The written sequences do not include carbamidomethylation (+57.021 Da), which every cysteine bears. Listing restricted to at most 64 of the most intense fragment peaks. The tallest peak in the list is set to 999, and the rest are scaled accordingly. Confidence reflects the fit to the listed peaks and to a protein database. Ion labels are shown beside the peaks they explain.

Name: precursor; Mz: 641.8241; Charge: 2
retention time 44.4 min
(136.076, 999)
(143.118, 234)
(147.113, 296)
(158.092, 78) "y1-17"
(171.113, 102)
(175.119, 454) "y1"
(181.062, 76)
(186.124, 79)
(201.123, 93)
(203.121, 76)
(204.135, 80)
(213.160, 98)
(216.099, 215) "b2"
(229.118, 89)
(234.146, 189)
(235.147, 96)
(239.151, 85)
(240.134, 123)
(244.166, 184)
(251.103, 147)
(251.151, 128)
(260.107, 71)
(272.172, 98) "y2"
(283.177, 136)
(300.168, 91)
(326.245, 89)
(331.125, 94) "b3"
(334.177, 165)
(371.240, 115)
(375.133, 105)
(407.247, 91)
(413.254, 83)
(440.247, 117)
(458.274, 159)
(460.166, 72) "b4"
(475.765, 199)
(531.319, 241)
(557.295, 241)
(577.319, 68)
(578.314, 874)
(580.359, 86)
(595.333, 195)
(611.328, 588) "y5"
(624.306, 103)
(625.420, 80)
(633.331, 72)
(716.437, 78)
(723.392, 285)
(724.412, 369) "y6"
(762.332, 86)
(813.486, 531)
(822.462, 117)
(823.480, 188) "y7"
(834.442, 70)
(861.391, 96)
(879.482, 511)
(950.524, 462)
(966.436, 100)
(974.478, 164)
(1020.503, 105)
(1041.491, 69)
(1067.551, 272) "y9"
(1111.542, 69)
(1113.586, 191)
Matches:
#1 SQDEVLPNQPR (99%)
Share of listed intensity explained: 20% | Backbone bonds with an ion: 7 of 10 | Protein match: Nucleotide exchange factor Fes1 domain-containing protein (A0A8R1WLT9) | Residues: 21-31 | Order not fixed by the main ion series: S1-Q2, P7-Q9
Probable second peptide in the scan: KQMVCDVLHPGKPTVSK/3 at m/z 642.01, with y1 147.11, y2 234.15, y5 531.32, b6 762.33, y8 813.49, b8 974.48, b9 1111.54

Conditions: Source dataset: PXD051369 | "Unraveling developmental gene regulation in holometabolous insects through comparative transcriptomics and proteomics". The sample comes from Bombyx mori. Conditions of this sample: material: whole animal; time: pupa, day 3 post-pupation; stage: pupa. enzyme=trypsin. These are HCD spectra acquired on Orbitrap Exploris 480.